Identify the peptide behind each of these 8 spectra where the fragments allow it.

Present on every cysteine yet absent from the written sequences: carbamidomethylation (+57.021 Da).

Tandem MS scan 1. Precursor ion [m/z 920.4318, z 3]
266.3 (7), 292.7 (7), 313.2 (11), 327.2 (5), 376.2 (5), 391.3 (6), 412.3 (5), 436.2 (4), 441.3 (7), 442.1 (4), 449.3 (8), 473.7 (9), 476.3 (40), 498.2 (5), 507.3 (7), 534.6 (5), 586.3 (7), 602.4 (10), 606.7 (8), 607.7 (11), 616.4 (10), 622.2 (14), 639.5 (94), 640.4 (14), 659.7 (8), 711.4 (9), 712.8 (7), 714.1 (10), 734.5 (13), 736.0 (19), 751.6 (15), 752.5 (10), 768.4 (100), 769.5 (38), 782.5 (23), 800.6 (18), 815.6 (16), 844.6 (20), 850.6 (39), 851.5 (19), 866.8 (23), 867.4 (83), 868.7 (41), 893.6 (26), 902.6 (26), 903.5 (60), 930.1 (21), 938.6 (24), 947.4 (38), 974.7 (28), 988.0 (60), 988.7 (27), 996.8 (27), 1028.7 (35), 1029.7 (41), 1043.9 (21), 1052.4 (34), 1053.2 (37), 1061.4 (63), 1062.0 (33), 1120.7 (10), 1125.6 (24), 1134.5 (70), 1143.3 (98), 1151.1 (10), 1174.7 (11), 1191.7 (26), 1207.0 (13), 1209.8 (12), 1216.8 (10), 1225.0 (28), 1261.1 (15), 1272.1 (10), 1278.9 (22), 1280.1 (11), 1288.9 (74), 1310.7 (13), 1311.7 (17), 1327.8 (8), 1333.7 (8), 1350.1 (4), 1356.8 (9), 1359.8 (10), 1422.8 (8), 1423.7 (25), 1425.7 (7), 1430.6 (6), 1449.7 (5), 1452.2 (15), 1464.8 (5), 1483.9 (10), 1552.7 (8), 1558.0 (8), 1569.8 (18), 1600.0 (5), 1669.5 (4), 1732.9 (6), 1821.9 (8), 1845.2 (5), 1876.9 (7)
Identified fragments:
313.2  y2 +QR[Label:13C(6)15N(4)]
476.3  y3 +Y
639.5  y4 +Y
768.4  y5 +E
867.4  y6 +V
1310.7  y10
712.8  y11^2+ +N
866.8  y14^2+ +YSG
844.6  b7
1028.7  b9 +AL
1191.7  b10 +Y
1278.9  b11 +S
1449.7  b13 +GN
947.4  b17^2+
996.8  b18^2+ +V
1061.4  b19^2+ +E
1052.4  b19-18^2+
1174.7  b10-17 or y20-17^2+
640.4  y4 isotope
769.5  y5 isotope
ID: R[Label:13C(6)15N(4)]IDTNSFALYSGNDDNVVEYYQR[Label:13C(6)15N(4)]
Match probability: 99%

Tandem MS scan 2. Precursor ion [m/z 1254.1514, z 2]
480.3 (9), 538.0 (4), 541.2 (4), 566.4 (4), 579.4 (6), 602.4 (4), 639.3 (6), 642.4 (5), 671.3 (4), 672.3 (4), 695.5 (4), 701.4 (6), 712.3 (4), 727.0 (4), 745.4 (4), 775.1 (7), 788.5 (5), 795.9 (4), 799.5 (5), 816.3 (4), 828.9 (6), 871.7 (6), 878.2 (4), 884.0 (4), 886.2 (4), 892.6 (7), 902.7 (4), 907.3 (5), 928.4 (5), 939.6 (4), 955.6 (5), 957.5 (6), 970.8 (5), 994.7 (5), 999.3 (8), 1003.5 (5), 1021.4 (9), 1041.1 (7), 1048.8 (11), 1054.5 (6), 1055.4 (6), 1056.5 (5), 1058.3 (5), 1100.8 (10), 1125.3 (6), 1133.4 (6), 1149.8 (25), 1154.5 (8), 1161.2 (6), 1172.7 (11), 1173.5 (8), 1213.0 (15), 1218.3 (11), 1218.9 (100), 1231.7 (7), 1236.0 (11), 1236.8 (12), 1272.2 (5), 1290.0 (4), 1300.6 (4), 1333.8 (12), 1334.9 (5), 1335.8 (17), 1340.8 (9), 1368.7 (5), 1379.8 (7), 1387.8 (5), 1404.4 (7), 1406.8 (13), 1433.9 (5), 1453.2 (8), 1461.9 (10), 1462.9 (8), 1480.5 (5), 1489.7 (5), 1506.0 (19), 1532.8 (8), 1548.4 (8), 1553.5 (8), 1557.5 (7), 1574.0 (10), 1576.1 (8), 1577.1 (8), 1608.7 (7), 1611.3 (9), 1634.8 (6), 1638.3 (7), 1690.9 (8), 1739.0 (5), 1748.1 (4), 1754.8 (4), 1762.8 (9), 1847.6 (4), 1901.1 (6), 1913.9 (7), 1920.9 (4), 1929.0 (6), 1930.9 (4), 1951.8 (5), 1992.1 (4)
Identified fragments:
480.3  y4
579.4  y5 +V
892.6  y8 +TIV
1149.8  y11 +GAE
1335.8  y13 +SV
1506.0  y15 +GL
1577.1  y16 +A
1762.8  y17 +W
745.4  b7
1172.7  b11
1929.0  b19
1154.5  b11-18
1340.8  b13-18
1387.8  a14
1173.5  b11 isotope
ID: DCGDLALWAGLSVGAETIVVPEVK[Label:13C(6)15N(2)]
Match probability: 80%

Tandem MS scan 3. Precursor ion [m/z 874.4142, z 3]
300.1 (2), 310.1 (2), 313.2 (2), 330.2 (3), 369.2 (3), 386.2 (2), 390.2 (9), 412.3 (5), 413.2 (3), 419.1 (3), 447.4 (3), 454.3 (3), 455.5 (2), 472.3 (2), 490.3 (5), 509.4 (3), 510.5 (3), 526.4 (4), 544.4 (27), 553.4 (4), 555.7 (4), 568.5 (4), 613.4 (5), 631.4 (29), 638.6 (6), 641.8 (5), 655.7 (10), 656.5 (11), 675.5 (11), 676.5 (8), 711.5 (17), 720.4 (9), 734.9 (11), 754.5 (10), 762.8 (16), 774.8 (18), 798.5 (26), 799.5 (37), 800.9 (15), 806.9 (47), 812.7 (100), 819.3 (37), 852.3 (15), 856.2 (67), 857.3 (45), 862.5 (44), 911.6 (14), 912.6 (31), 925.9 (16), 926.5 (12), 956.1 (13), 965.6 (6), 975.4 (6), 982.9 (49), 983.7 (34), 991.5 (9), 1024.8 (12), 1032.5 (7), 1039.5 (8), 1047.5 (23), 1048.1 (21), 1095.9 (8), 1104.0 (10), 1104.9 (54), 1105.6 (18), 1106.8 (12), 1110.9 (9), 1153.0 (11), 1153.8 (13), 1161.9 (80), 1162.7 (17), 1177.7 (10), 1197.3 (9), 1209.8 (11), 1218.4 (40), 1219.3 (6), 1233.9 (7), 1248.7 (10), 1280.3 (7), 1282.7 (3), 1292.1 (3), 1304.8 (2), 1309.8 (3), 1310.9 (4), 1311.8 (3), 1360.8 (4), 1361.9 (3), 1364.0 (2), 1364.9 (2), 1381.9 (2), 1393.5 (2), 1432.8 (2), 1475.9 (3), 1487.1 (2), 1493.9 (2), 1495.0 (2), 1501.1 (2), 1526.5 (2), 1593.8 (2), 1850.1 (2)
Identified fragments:
711.5  y6
911.6  y8 +LS
1024.8  y9 +I
1153.8  y10 +E
1197.3  y21^2+
568.5  b11^2+
1282.7  b12 +F
641.8  b12^2+
799.5  b14^2+ +WE
856.2  b15^2+ +I
956.1  b17^2+ +LS
1104.9  b20^2+ +PNS
509.4  a6
734.9  b13^2+ or y12-18^2+
798.5  y7 or b8
912.6  y15^2+ or b16^2+
ID: NNGGGHFNHSLFWEILSPNSEEK[Label:13C(6)15N(2)]
Match probability: 99%

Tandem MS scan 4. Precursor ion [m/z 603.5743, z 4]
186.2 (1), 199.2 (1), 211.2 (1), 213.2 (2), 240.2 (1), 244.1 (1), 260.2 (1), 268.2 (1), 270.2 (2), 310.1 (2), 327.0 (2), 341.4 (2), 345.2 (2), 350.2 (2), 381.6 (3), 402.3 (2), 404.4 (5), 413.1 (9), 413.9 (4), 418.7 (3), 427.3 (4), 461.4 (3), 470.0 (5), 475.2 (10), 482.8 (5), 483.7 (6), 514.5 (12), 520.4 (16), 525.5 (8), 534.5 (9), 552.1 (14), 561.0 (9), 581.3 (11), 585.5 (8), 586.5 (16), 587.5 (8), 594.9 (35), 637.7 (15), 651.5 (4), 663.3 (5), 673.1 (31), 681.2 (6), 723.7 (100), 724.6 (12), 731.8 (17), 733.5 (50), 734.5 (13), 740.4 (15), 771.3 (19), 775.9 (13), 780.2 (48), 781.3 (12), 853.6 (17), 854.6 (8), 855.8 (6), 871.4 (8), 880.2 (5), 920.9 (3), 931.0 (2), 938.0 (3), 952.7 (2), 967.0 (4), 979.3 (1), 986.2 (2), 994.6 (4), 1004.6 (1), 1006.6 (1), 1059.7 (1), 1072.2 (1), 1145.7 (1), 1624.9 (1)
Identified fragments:
637.7  y11^2+
673.1  y12^2+ +A
723.7  y13^2+ +T
482.8  y13^3+
780.2  y14^2+ +L
520.4  y14^3+
880.2  y16^2+ +SI
663.3  y18^3+ +EV
327.0  b6^2+
853.6  b8 +SI
427.3  b8^2+
483.7  b9^2+ +L
534.5  b10^2+ +T
514.5  y14-18^3+
552.1  y15-18^3+
525.5  b10-18^2+
561.0  b11-18^2+
731.8  b14-18^2+ or b14-17^2+
740.4  b7 or b14^2+
771.3  y14-18^2+ or y14-17^2+
871.4  y16-18^2+ or y16-17^2+
854.6  b8 isotope
ID: SAEHEVSILTAQNVLNAIDK[Label:13C(6)15N(2)]DK[Label:13C(6)15N(2)]
Match probability: 90%

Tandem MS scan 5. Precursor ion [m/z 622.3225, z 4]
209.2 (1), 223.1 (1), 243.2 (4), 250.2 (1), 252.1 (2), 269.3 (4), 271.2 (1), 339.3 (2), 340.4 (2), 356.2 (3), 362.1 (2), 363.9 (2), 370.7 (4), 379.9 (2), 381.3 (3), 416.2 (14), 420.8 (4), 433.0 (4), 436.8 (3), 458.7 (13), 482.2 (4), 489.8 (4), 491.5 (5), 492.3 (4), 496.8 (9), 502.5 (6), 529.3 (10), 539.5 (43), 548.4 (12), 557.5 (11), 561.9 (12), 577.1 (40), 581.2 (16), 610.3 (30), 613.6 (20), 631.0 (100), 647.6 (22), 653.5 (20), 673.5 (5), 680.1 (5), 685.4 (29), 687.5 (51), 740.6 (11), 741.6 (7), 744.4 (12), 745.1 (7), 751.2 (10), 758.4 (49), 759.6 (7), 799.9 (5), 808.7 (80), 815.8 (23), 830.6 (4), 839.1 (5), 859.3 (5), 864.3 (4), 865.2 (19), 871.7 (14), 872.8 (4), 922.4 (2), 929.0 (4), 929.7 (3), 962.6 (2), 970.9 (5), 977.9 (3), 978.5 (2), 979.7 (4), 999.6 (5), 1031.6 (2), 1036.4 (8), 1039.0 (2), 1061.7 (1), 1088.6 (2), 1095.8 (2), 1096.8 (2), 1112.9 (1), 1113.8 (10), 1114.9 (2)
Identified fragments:
269.3  y2 +NK[Label:13C(6)15N(2)]
416.2  y3 +F
529.3  y4 +L
758.4  y6 +QT
871.7  y7 +L
999.6  y8 +Q
1113.8  y9 +N
557.5  y9^2+
581.2  b10^2+
631.0  b11^2+ +V
687.5  b12^2+ +I
744.4  b13^2+ +N
496.8  b13^3+
808.7  b14^2+ +Q
539.5  b14^3+
865.2  b15^2+ +L
577.1  b15^3+
929.0  b16^2+ +Q
979.7  b17^2+ +T
653.5  b17^3+
458.7  b8^2+ or b12^3+
548.4  b5-17 or y9-18^2+
759.6  y6 isotope
872.8  y7 isotope
1114.9  y9 isotope
ID: HQIEGHDVMNVINQLQTLFNK[Label:13C(6)15N(2)]
Match probability: 99%

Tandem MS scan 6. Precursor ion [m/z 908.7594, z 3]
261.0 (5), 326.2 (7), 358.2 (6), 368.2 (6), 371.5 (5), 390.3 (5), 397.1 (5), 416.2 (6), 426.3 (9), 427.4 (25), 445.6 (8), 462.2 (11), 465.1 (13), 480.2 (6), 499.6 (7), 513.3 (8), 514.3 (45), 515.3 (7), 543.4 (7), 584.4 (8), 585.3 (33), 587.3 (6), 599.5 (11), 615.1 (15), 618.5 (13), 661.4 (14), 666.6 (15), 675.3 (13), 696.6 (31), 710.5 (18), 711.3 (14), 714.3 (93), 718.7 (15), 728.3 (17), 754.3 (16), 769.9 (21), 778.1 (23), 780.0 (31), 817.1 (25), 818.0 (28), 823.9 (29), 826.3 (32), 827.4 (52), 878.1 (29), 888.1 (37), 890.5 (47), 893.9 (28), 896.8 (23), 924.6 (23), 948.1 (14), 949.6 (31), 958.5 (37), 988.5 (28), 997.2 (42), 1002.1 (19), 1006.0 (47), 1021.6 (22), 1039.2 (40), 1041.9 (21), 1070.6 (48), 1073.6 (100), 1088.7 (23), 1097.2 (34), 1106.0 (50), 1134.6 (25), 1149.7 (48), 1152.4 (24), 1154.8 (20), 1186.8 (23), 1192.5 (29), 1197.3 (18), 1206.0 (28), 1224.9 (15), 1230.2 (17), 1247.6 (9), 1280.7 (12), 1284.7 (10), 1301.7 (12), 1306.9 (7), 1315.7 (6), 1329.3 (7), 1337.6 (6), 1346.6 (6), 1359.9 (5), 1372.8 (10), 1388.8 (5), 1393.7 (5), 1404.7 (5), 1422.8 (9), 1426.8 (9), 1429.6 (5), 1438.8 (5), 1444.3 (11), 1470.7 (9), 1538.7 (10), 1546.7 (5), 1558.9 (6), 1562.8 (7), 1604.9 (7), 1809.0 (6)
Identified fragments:
427.4  y3 +LER[Label:13C(6)15N(4)]
514.3  y4 +S
585.3  y5 +A
714.3  y6 +E
827.4  y7 +L
958.5  y8 +M
1073.6  y9 +D
1315.7  y11 +EI
1152.4  b10
1538.7  b13 +QEE
769.9  b13^2+
826.3  b14^2+ +I
949.6  b16^2+ +DM
1006.0  b17^2+ +L
1070.6  b18^2+ +E
1106.0  b19^2+ +A
1149.7  b20^2+ +S
1206.0  b21^2+ +L
1097.2  b19-18^2+
515.3  y4 isotope
ID: ESQDK[Label:13C(6)15N(2)]NDVDLQEEIDMLEASLER[Label:13C(6)15N(4)]
Match probability: 99%

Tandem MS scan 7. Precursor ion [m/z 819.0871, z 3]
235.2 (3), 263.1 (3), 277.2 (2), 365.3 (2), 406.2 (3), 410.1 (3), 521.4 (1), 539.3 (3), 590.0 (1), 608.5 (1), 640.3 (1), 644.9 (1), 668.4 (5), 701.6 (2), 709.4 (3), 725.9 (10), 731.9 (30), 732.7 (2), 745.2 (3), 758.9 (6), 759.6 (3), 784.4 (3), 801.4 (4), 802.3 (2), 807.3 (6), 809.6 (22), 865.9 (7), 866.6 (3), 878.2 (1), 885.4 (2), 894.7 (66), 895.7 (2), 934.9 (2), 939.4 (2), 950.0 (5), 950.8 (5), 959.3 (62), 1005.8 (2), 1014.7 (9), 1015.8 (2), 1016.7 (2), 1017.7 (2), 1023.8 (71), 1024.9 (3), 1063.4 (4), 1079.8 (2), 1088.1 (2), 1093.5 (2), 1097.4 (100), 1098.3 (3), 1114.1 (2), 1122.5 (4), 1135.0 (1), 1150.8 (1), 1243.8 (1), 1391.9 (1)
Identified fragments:
709.4  y12^2+
758.9  y13^2+ +V
809.6  y14^2+ +T
865.9  y15^2+ +L
894.7  y16^2+ +G
959.3  y17^2+ +E
1023.8  y18^2+ +E
1097.4  y19^2+ +F
731.9  y19^3+
263.1  b2 +DF
410.1  b3 +F
539.3  b4 +E
668.4  b5 +E
1014.7  y18-18^2+
235.2  a2
ID: DFFEEGLTVEEIGLDK[Label:13C(6)15N(2)]LDLEK[Label:13C(6)15N(2)]
Match probability: 99%

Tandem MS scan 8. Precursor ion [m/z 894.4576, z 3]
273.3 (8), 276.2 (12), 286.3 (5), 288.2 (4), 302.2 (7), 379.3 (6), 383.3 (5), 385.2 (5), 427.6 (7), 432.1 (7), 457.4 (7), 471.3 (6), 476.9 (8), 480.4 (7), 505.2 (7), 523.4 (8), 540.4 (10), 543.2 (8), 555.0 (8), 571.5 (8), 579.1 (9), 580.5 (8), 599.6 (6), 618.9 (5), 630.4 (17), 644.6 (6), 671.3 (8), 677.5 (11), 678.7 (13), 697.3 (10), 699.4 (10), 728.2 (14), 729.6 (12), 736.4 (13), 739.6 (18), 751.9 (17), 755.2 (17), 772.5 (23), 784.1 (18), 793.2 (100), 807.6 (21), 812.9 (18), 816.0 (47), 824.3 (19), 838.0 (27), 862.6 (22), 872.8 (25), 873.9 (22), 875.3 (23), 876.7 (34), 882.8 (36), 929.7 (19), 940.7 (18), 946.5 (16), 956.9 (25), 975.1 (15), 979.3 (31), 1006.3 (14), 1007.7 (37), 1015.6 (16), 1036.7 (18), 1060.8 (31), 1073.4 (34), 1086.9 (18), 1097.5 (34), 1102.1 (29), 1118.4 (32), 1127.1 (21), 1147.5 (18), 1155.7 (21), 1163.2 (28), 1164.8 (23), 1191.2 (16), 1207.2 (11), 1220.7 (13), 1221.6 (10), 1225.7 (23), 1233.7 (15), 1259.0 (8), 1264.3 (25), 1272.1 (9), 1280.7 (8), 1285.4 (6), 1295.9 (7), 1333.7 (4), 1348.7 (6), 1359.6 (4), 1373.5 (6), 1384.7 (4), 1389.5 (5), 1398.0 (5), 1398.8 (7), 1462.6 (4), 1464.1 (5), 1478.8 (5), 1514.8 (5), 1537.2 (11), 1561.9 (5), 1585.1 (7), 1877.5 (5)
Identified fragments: no ion series assigned
ID: unidentified

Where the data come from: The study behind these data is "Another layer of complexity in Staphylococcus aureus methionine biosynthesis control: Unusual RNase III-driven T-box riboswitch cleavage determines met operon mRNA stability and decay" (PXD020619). Species sampled: Staphylococcus aureus subsp. aureus str. Newman. Protein cleavage by trypsin. Fragment tolerance: 0.5 m/z.